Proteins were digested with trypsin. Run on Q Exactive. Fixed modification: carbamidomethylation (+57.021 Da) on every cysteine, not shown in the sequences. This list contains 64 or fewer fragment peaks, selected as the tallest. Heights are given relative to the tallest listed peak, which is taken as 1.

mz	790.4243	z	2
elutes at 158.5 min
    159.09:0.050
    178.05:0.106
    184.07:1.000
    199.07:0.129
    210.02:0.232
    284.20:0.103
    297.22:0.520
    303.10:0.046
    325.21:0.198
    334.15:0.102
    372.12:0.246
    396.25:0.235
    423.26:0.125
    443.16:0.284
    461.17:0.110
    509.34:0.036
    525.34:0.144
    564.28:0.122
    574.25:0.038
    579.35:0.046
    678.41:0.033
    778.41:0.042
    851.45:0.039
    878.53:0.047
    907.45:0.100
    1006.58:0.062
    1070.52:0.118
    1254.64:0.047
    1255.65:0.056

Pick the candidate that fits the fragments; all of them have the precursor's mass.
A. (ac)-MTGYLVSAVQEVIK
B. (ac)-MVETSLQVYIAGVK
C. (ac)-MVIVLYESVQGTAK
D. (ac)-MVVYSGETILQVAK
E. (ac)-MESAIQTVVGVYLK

Option E, (ac)-MESAIQTVVGVYLK. Matches among the b and y ions: 0 for A, 0 for B, 0 for C, 0 for D and 8 for E.

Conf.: firm
Identified fragments: {"303.10": "b2", "372.12": "b3-H2O", "423.26": "y3", "443.16": "b4-H2O", "461.17": "b4", "574.25": "b5", "579.35": "y5", "678.41": "y6", "878.53": "y8", "1006.58": "y9"}